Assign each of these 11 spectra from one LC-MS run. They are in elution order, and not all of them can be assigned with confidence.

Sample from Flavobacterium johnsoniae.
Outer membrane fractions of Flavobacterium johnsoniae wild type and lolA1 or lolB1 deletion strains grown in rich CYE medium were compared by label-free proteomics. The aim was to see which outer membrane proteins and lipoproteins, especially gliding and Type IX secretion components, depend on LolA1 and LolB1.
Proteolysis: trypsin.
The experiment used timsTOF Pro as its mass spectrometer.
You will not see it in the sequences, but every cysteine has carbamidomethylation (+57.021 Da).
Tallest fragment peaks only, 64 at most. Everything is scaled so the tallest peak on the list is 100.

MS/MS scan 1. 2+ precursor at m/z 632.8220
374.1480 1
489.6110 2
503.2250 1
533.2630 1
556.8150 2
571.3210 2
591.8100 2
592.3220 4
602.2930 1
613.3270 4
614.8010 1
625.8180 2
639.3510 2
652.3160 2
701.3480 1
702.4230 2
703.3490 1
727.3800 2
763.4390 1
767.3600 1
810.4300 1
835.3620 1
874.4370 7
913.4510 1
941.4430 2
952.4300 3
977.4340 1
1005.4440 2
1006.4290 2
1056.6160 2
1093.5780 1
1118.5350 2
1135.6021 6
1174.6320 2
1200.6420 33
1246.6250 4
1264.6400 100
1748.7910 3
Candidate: EIRVDGGMM(+15.99)LK
How sure: uncertain, 45%
Could also be: EIRVDGGM(+15.99)MLK (uncertain, 40%)
The peaks do not settle the modification site.
Labelled peaks under the best match:
374.1480 1 unknown
489.6110 2 unknown
503.2250 1 b9(2+)
533.2630 1 unknown
556.8150 2 unknown
571.3210 2 unknown
591.8100 2 unknown
592.3220 4 unknown
602.2930 1 unknown
613.3270 4 b5
614.8010 1 unknown
625.8180 2 unknown
639.3510 2 unknown
652.3160 2 y6
701.3480 1 unknown
702.4230 2 unknown
703.3490 1 y7-CH4SO
727.3800 2 b7
763.4390 1 unknown
767.3600 1 unknown
810.4300 1 unknown
835.3620 1 unknown
874.4370 7 unknown
913.4510 1 unknown
941.4430 2 unknown
952.4300 3 unknown
977.4340 1 unknown
1005.4440 2 b9
1006.4290 2 unknown
1056.6160 2 unknown
1093.5780 1 unknown
1118.5350 2 b10
1135.6021 6 y10
1174.6320 2 unknown
1200.6420 33 unknown
1246.6250 4 unknown
1264.6400 100 prec
1748.7910 3 unknown

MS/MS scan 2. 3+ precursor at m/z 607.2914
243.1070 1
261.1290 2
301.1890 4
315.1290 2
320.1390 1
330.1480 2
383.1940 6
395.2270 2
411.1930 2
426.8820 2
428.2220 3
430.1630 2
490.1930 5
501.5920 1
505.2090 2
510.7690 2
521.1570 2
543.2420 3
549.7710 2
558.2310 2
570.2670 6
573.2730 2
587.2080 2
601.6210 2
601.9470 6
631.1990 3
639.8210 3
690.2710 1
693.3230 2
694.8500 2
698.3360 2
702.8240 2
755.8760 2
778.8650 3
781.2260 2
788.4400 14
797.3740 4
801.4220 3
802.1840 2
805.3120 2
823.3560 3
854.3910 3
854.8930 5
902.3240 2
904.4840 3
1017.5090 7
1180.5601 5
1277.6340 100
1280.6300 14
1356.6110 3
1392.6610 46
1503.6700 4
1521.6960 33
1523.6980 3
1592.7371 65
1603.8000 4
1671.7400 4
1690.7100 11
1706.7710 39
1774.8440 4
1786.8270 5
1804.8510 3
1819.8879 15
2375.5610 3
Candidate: INAEDPYNDFRPSPGK
How sure: secure, 99%
Modifications: none | Elemental formula: C80H118N22O27 | Order not fixed by the main ion series: N8-D9, F10-S13, P14-K16
Labelled peaks:
243.1070 1 unknown
261.1290 2 unknown
301.1890 4 y3
315.1290 2 int(NAE)
320.1390 1 unknown
330.1480 2 unknown
383.1940 6 unknown
395.2270 2 unknown
411.1930 2 b4-NH3
426.8820 2 unknown
428.2220 3 b4
430.1630 2 unknown
490.1930 5 int(DPYN)
501.5920 1 unknown
505.2090 2 unknown
510.7690 2 unknown
521.1570 2 unknown
543.2420 3 b5
549.7710 2 unknown
558.2310 2 unknown
570.2670 6 unknown
573.2730 2 unknown
587.2080 2 unknown
601.6210 2 prec-NH3(3+)
601.9470 6 unknown
631.1990 3 unknown
639.8210 3 unknown
690.2710 1 unknown
693.3230 2 unknown
694.8500 2 unknown
698.3360 2 unknown
702.8240 2 unknown
755.8760 2 unknown
778.8650 3 unknown
781.2260 2 unknown
788.4400 14 y7
797.3740 4 unknown
801.4220 3 unknown
802.1840 2 unknown
805.3120 2 unknown
823.3560 3 unknown
854.3910 3 unknown
854.8930 5 unknown
902.3240 2 unknown
904.4840 3 unknown
1017.5090 7 y9
1180.5601 5 y10
1277.6340 100 y11
1280.6300 14 unknown
1356.6110 3 unknown
1392.6610 46 y12
1503.6700 4 y13-H2O
1521.6960 33 y13
1523.6980 3 unknown
1592.7371 65 y14
1603.8000 4 unknown
1671.7400 4 unknown
1690.7100 11 unknown
1706.7710 39 y15
1774.8440 4 unknown
1786.8270 5 unknown
1804.8510 3 unknown
1819.8879 15 unknown
2375.5610 3 unknown

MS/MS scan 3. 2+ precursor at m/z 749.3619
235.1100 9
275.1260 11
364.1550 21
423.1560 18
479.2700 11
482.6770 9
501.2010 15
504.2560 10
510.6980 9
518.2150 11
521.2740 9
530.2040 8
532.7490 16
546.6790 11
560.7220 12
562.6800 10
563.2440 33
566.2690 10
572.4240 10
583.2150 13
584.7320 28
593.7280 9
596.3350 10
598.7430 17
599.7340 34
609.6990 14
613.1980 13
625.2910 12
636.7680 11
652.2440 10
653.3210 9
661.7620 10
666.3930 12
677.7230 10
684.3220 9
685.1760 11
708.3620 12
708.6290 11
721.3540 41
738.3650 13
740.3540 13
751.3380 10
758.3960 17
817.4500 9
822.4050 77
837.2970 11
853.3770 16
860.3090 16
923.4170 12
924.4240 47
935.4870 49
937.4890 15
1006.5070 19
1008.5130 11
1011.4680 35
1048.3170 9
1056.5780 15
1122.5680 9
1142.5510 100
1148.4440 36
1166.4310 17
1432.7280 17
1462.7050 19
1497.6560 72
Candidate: TEFNAITAENIM(+15.99)K
How sure: probable, 90%
Modifications: oxidation on M12 | Elemental formula: C64H104N16O23S | Order not fixed by the main ion series: T1-A5, A8-E9, N10-K13
Labelled peaks:
235.1100 9 unknown
275.1260 11 unknown
364.1550 21 unknown
423.1560 18 unknown
479.2700 11 unknown
482.6770 9 unknown
501.2010 15 unknown
504.2560 10 unknown
510.6980 9 unknown
518.2150 11 unknown
521.2740 9 y4
530.2040 8 unknown
532.7490 16 unknown
546.6790 11 unknown
560.7220 12 unknown
562.6800 10 unknown
563.2440 33 b5
566.2690 10 unknown
572.4240 10 unknown
583.2150 13 unknown
584.7320 28 unknown
593.7280 9 unknown
596.3350 10 unknown
598.7430 17 unknown
599.7340 34 unknown
609.6990 14 unknown
613.1980 13 unknown
625.2910 12 unknown
636.7680 11 unknown
652.2440 10 unknown
653.3210 9 unknown
661.7620 10 unknown
666.3930 12 unknown
677.7230 10 unknown
684.3220 9 unknown
685.1760 11 unknown
708.3620 12 unknown
708.6290 11 unknown
721.3540 41 y6
738.3650 13 unknown
740.3540 13 prec-H2O(2+)
751.3380 10 unknown
758.3960 17 unknown
817.4500 9 unknown
822.4050 77 y7
837.2970 11 unknown
853.3770 16 unknown
860.3090 16 unknown
923.4170 12 unknown
924.4240 47 unknown
935.4870 49 y8
937.4890 15 unknown
1006.5070 19 unknown
1008.5130 11 unknown
1011.4680 35 unknown
1048.3170 9 unknown
1056.5780 15 unknown
1122.5680 9 unknown
1142.5510 100 unknown
1148.4440 36 unknown
1166.4310 17 unknown
1432.7280 17 unknown
1462.7050 19 unknown
1497.6560 72 unknown

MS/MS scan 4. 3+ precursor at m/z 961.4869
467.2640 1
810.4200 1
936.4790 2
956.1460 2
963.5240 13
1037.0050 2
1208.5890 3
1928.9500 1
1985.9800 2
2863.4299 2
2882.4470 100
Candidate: APNLAELTSNGVHEGTNRYEIGNANLK
How sure: uncertain, 60%
Labelled peaks:
467.2640 1 b5
810.4200 1 b8
936.4790 2 y17(2+)
956.1460 2 unknown
963.5240 13 unknown
1037.0050 2 y19(2+)
1208.5890 3 y22(2+)
1928.9500 1 unknown
1985.9800 2 y18
2863.4299 2 unknown
2882.4470 100 prec

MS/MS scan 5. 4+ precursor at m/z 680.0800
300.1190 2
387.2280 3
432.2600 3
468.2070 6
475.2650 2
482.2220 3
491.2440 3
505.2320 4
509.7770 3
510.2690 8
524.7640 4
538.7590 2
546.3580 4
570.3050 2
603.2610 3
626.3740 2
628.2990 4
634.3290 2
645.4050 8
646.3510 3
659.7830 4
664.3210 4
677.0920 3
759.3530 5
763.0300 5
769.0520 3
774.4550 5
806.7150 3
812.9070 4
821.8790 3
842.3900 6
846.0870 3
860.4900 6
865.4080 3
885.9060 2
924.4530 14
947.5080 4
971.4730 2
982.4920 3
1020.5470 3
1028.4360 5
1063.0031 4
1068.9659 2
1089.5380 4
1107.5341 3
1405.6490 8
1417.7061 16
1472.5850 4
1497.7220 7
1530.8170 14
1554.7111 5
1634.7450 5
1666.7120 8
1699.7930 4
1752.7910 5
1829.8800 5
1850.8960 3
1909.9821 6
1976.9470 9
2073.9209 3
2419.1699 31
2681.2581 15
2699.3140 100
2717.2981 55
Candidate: EGIDDAKHNLQDSFEASSEVLREK
How sure: probable, 90%
Modifications: none | Elemental formula: C114H181N33O44 | Order not fixed by the main ion series: E1-I3, D4-L10, Q11-E15, V20-L21, R22-K24
Labelled peaks:
300.1190 2 unknown
387.2280 3 y6(2+)
432.2600 3 y3
468.2070 6 unknown
475.2650 2 unknown
482.2220 3 b9-NH3(2+)
491.2440 3 unknown
505.2320 4 unknown
509.7770 3 y9(2+)
510.2690 8 unknown
524.7640 4 unknown
538.7590 2 b10-NH3(2+)
546.3580 4 unknown
570.3050 2 unknown
603.2610 3 unknown
626.3740 2 unknown
628.2990 4 unknown
634.3290 2 unknown
645.4050 8 unknown
646.3510 3 unknown
659.7830 4 unknown
664.3210 4 unknown
677.0920 3 unknown
759.3530 5 unknown
763.0300 5 unknown
769.0520 3 unknown
774.4550 5 unknown
806.7150 3 y21(3+)
812.9070 4 y14(2+)
821.8790 3 unknown
842.3900 6 unknown
846.0870 3 unknown
860.4900 6 y7
865.4080 3 unknown
885.9060 2 b16(2+)
924.4530 14 unknown
947.5080 4 y8
971.4730 2 unknown
982.4920 3 unknown
1020.5470 3 unknown
1028.4360 5 b19-H2O(2+)
1063.0031 4 unknown
1068.9659 2 unknown
1089.5380 4 unknown
1107.5341 3 unknown
1405.6490 8 b13-H2O
1417.7061 16 unknown
1472.5850 4 unknown
1497.7220 7 unknown
1530.8170 14 unknown
1554.7111 5 unknown
1634.7450 5 unknown
1666.7120 8 unknown
1699.7930 4 b15
1752.7910 5 b16-H2O
1829.8800 5 unknown
1850.8960 3 unknown
1909.9821 6 unknown
1976.9470 9 unknown
2073.9209 3 b19
2419.1699 31 unknown
2681.2581 15 unknown
2699.3140 100 unknown
2717.2981 55 unknown

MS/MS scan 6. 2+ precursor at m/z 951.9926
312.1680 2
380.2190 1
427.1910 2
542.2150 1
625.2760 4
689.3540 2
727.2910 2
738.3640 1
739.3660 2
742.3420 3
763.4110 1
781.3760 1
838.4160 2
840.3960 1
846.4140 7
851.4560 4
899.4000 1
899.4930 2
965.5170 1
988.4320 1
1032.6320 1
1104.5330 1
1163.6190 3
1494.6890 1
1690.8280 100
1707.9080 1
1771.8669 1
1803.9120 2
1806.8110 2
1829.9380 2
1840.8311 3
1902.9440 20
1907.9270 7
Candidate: VIPVDDDGQILLDEYAK
How sure: probable, 90%
Modifications: none | Elemental formula: C85H135N19O30 | Order not fixed by the main ion series: P3-V4, D5-I10, D13-K17
Labelled peaks:
312.1680 2 unknown
380.2190 1 unknown
427.1910 2 unknown
542.2150 1 unknown
625.2760 4 y5
689.3540 2 unknown
727.2910 2 unknown
738.3640 1 y6
739.3660 2 unknown
742.3420 3 unknown
763.4110 1 unknown
781.3760 1 unknown
838.4160 2 unknown
840.3960 1 unknown
846.4140 7 unknown
851.4560 4 y7
899.4000 1 unknown
899.4930 2 unknown
965.5170 1 unknown
988.4320 1 unknown
1032.6320 1 unknown
1104.5330 1 unknown
1163.6190 3 unknown
1494.6890 1 y13
1690.8280 100 y15
1707.9080 1 unknown
1771.8669 1 unknown
1803.9120 2 y16
1806.8110 2 unknown
1829.9380 2 unknown
1840.8311 3 unknown
1902.9440 20 unknown
1907.9270 7 unknown

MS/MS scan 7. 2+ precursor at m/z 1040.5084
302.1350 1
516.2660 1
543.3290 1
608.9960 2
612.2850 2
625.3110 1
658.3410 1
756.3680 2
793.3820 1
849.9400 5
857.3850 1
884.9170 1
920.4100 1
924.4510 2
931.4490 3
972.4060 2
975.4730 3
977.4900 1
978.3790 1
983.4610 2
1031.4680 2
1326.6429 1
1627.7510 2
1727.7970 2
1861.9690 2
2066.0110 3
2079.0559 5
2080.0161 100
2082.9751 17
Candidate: LHYNDVDDLKLSDVAYSL
How sure: uncertain, 60%
Labelled peaks:
302.1350 1 unknown
516.2660 1 unknown
543.3290 1 unknown
608.9960 2 unknown
612.2850 2 unknown
625.3110 1 unknown
658.3410 1 unknown
756.3680 2 b13-NH3(2+)
793.3820 1 unknown
849.9400 5 unknown
857.3850 1 b7
884.9170 1 unknown
920.4100 1 unknown
924.4510 2 unknown
931.4490 3 b16(2+)
972.4060 2 b8
975.4730 3 y17-NH3(2+)
977.4900 1 unknown
978.3790 1 unknown
983.4610 2 unknown
1031.4680 2 unknown
1326.6429 1 b11
1627.7510 2 unknown
1727.7970 2 unknown
1861.9690 2 unknown
2066.0110 3 unknown
2079.0559 5 unknown
2080.0161 100 prec
2082.9751 17 unknown

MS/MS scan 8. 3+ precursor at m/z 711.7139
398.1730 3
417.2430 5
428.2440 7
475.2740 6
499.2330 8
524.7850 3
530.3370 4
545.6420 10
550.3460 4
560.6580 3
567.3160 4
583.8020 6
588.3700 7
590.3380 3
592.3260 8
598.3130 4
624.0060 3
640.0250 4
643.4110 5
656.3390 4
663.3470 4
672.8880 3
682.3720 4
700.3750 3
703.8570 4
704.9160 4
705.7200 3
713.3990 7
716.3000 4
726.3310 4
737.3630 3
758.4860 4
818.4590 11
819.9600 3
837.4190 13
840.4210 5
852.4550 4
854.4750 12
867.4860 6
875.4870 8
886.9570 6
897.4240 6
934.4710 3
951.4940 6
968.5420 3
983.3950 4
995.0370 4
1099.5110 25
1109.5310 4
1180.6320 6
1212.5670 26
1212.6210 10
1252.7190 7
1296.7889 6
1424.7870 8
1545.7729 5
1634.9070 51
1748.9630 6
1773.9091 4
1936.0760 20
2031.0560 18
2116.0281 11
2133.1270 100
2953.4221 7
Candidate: TPWNPELINTLHEINLTK
How sure: probable, 90%
Modifications: none | Elemental formula: C97H153N25O29 | Order not fixed by the main ion series: T1-W3, P5-E6, N9-L11, H12-E13, I14-N15, L16-K18
Labelled peaks:
398.1730 3 unknown
417.2430 5 unknown
428.2440 7 unknown
475.2740 6 y8-H2O(2+)
499.2330 8 b4
524.7850 3 unknown
530.3370 4 unknown
545.6420 10 unknown
550.3460 4 unknown
560.6580 3 unknown
567.3160 4 int(PELIN)
583.8020 6 unknown
588.3700 7 y5
590.3380 3 unknown
592.3260 8 unknown
598.3130 4 unknown
624.0060 3 unknown
640.0250 4 unknown
643.4110 5 unknown
656.3390 4 unknown
663.3470 4 unknown
672.8880 3 unknown
682.3720 4 unknown
700.3750 3 y6-NH3
703.8570 4 unknown
704.9160 4 y12(2+)
705.7200 3 prec-H2O(3+)
713.3990 7 unknown
716.3000 4 unknown
726.3310 4 unknown
737.3630 3 int(PWNPEL)
758.4860 4 unknown
818.4590 11 unknown
819.9600 3 unknown
837.4190 13 unknown
840.4210 5 unknown
852.4550 4 unknown
854.4750 12 y7
867.4860 6 unknown
875.4870 8 unknown
886.9570 6 b15(2+)
897.4240 6 unknown
934.4710 3 b8-NH3
951.4940 6 b8
968.5420 3 unknown
983.3950 4 unknown
995.0370 4 unknown
1099.5110 25 unknown
1109.5310 4 unknown
1180.6320 6 unknown
1212.5670 26 unknown
1212.6210 10 unknown
1252.7190 7 unknown
1296.7889 6 unknown
1424.7870 8 unknown
1545.7729 5 b13
1634.9070 51 y14
1748.9630 6 y15
1773.9091 4 unknown
1936.0760 20 unknown
2031.0560 18 unknown
2116.0281 11 unknown
2133.1270 100 prec
2953.4221 7 unknown

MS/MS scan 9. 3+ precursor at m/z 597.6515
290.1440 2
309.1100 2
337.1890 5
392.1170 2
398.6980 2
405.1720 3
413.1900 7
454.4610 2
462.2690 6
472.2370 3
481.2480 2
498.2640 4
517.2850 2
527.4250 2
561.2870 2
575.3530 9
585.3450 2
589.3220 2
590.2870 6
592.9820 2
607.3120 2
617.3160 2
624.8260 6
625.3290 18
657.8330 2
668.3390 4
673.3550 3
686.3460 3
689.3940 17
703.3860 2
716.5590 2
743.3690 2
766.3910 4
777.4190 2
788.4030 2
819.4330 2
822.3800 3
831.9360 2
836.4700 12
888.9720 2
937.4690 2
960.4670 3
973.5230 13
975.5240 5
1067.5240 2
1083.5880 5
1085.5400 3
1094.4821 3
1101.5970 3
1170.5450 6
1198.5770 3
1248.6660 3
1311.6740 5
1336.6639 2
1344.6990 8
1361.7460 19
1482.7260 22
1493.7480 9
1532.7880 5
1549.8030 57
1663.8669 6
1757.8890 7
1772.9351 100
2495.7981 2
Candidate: QIGMIFQHFNLLSSR
How sure: secure, 99%
Modifications: none | Elemental formula: C81H127N23O21S | Order not fixed by the main ion series: L12-R15
Labelled peaks:
290.1440 2 unknown
309.1100 2 unknown
337.1890 5 unknown
392.1170 2 unknown
398.6980 2 unknown
405.1720 3 unknown
413.1900 7 b4-NH3
454.4610 2 unknown
462.2690 6 y4
472.2370 3 unknown
481.2480 2 unknown
498.2640 4 y12(3+)
517.2850 2 unknown
527.4250 2 unknown
561.2870 2 unknown
575.3530 9 y5
585.3450 2 unknown
589.3220 2 unknown
590.2870 6 unknown
592.9820 2 unknown
607.3120 2 unknown
617.3160 2 unknown
624.8260 6 y10(2+)
625.3290 18 unknown
657.8330 2 unknown
668.3390 4 unknown
673.3550 3 unknown
686.3460 3 unknown
689.3940 17 y6
703.3860 2 unknown
716.5590 2 unknown
743.3690 2 unknown
766.3910 4 y13-H2O(2+)
777.4190 2 unknown
788.4030 2 unknown
819.4330 2 y7-NH3
822.3800 3 unknown
831.9360 2 y14(2+)
836.4700 12 y7
888.9720 2 unknown
937.4690 2 b8-H2O
960.4670 3 unknown
973.5230 13 y8
975.5240 5 unknown
1067.5240 2 unknown
1083.5880 5 y9-H2O
1085.5400 3 b9-NH3
1094.4821 3 unknown
1101.5970 3 y9
1170.5450 6 unknown
1198.5770 3 b10-H2O
1248.6660 3 y10
1311.6740 5 b11-H2O
1336.6639 2 unknown
1344.6990 8 y11-NH3
1361.7460 19 y11
1482.7260 22 unknown
1493.7480 9 unknown
1532.7880 5 y13-NH3
1549.8030 57 y13
1663.8669 6 unknown
1757.8890 7 unknown
1772.9351 100 unknown
2495.7981 2 unknown

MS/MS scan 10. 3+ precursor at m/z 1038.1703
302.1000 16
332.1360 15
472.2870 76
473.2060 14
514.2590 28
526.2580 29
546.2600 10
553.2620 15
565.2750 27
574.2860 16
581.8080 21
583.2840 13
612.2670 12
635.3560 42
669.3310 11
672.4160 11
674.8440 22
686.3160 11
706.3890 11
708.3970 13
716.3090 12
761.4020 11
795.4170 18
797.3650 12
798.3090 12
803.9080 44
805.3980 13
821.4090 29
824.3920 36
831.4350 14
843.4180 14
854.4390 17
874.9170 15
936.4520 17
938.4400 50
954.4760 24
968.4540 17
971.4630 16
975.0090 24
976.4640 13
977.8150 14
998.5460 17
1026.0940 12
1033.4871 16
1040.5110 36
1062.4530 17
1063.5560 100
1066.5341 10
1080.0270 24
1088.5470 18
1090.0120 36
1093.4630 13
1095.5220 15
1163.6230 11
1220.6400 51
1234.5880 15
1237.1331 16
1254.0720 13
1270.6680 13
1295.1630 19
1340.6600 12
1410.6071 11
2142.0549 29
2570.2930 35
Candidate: FSGFSPEALGDGELVTGTQGVELDAYPSLR
How sure: probable, 90%
Modifications: none | Elemental formula: C138H210N34O48 | Order not fixed by the main ion series: F1-L9, G10-V15, T16-G20, E22-L23, P27-R30
Labelled peaks:
302.1000 16 int(DGE)
332.1360 15 unknown
472.2870 76 y4
473.2060 14 unknown
514.2590 28 unknown
526.2580 29 unknown
546.2600 10 unknown
553.2620 15 unknown
565.2750 27 unknown
574.2860 16 unknown
581.8080 21 y10(2+)
583.2840 13 unknown
612.2670 12 unknown
635.3560 42 y5
669.3310 11 unknown
672.4160 11 unknown
674.8440 22 unknown
686.3160 11 unknown
706.3890 11 y6
708.3970 13 unknown
716.3090 12 unknown
761.4020 11 unknown
795.4170 18 unknown
797.3650 12 unknown
798.3090 12 unknown
803.9080 44 y15(2+)
805.3980 13 unknown
821.4090 29 y7
824.3920 36 unknown
831.4350 14 unknown
843.4180 14 unknown
854.4390 17 unknown
874.9170 15 unknown
936.4520 17 b9
938.4400 50 unknown
954.4760 24 unknown
968.4540 17 unknown
971.4630 16 unknown
975.0090 24 unknown
976.4640 13 unknown
977.8150 14 unknown
998.5460 17 unknown
1026.0940 12 unknown
1033.4871 16 unknown
1040.5110 36 unknown
1062.4530 17 unknown
1063.5560 100 y9
1066.5341 10 unknown
1080.0270 24 y21-H2O(2+)
1088.5470 18 unknown
1090.0120 36 unknown
1093.4630 13 unknown
1095.5220 15 unknown
1163.6230 11 unknown
1220.6400 51 unknown
1234.5880 15 unknown
1237.1331 16 unknown
1254.0720 13 unknown
1270.6680 13 unknown
1295.1630 19 unknown
1340.6600 12 unknown
1410.6071 11 unknown
2142.0549 29 unknown
2570.2930 35 y25-NH3

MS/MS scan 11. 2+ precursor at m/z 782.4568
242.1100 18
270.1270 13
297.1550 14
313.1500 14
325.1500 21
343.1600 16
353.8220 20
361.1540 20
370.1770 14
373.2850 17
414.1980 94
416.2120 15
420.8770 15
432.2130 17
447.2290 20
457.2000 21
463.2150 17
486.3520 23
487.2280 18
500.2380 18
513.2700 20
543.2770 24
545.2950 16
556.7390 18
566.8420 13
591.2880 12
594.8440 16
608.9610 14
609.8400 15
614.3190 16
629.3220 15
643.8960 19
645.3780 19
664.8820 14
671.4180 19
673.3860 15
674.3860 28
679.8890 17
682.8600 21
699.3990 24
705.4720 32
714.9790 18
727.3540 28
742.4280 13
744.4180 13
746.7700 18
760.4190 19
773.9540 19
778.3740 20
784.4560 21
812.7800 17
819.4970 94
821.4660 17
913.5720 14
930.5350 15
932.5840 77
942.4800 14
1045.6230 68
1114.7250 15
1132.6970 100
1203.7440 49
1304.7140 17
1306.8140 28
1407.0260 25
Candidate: TSATASLLDFALLIK
How sure: probable, 90%
Modifications: none | Elemental formula: C72H122N16O22 | Order not fixed by the main ion series: T1-T4, S6-L7, D9-L12, I14-K15
Labelled peaks:
242.1100 18 b3-H2O
270.1270 13 unknown
297.1550 14 unknown
313.1500 14 unknown
325.1500 21 unknown
343.1600 16 b4-H2O
353.8220 20 unknown
361.1540 20 unknown
370.1770 14 unknown
373.2850 17 y3
414.1980 94 b5-H2O
416.2120 15 unknown
420.8770 15 unknown
432.2130 17 b5
447.2290 20 unknown
457.2000 21 unknown
463.2150 17 unknown
486.3520 23 unknown
487.2280 18 unknown
500.2380 18 unknown
513.2700 20 unknown
543.2770 24 unknown
545.2950 16 unknown
556.7390 18 unknown
566.8420 13 y10(2+)
591.2880 12 unknown
594.8440 16 unknown
608.9610 14 unknown
609.8400 15 unknown
614.3190 16 b7-H2O
629.3220 15 unknown
643.8960 19 y12-H2O(2+)
645.3780 19 unknown
664.8820 14 unknown
671.4180 19 unknown
673.3860 15 unknown
674.3860 28 unknown
679.8890 17 y13-NH3(2+)
682.8600 21 unknown
699.3990 24 unknown
705.4720 32 unknown
714.9790 18 unknown
727.3540 28 unknown
742.4280 13 unknown
744.4180 13 unknown
746.7700 18 unknown
760.4190 19 unknown
773.9540 19 prec-NH3(2+)
778.3740 20 unknown
784.4560 21 unknown
812.7800 17 unknown
819.4970 94 y7
821.4660 17 unknown
913.5720 14 unknown
930.5350 15 unknown
932.5840 77 y8
942.4800 14 unknown
1045.6230 68 unknown
1114.7250 15 unknown
1132.6970 100 y10
1203.7440 49 y11
1304.7140 17 b13
1306.8140 28 unknown
1407.0260 25 unknown